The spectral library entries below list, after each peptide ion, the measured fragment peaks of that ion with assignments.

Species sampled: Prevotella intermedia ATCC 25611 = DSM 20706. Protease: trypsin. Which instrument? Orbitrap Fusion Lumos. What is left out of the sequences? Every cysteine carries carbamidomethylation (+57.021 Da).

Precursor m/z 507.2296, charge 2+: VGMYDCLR
926.016;2.6
918.534;2.9
914.385;100.0 [y_7]
885.426;9.0
879.352;2.4
864.259;2.8
857.364;34.5 [y_6]
804.378;2.6
780.390;2.8
774.445;8.2
738.356;12.4
728.320;5.7
726.324;85.6 [y_5]
711.381;2.7
667.376;10.8
661.360;4.2
563.260;44.7 [y_4]
552.276;4.2
457.275;3.3
448.234;28.5 [y_3]
439.128;2.5 [internal YDC]
421.712;2.6
378.181;2.5
316.234;2.9
310.213;4.9
288.202;4.2 [y_2]
288.137;6.4 [b_3]
277.117;2.6
277.020;2.7
267.116;10.3
261.156;3.3
243.116;4.1
242.413;2.5
242.150;6.6
230.149;2.7
215.139;3.8
207.112;2.3
202.420;2.5
197.128;9.8
189.069;4.4 [internal GM]
178.245;7.8
175.119;13.8 [y_1]
161.074;4.2 [internal GM-28]
157.097;19.0 [b_2]
155.909;2.3
147.112;4.1
143.117;3.8
137.347;2.0
136.075;17.9 [imm Y]
130.086;4.6
129.102;30.6 [a_2]
120.080;12.8
119.040;2.6
113.071;5.3
110.071;7.2
104.052;64.1 [imm M]
101.107;3.4
86.096;22.7 [imm L/I]
84.080;10.2
Certainty: very high, 99%